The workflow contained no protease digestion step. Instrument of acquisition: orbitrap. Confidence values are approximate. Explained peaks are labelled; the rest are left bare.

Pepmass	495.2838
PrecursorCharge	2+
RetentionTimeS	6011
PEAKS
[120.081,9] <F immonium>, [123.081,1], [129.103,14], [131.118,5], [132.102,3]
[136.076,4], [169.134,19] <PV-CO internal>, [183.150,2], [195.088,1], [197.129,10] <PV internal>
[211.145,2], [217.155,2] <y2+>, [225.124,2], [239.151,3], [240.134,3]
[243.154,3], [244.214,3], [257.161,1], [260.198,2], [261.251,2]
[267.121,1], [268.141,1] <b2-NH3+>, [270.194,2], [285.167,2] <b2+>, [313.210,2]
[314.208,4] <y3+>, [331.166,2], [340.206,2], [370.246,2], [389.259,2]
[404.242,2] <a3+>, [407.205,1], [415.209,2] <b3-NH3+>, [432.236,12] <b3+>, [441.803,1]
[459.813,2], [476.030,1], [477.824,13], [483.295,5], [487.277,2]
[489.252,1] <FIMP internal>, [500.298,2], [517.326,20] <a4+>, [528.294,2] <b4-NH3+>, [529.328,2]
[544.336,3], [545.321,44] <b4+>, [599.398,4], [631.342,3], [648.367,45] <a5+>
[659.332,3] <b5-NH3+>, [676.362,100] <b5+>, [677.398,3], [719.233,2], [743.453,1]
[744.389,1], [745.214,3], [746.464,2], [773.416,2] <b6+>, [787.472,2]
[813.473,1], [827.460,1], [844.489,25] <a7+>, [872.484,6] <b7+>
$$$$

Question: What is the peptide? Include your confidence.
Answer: RQFIMPVV [0.99]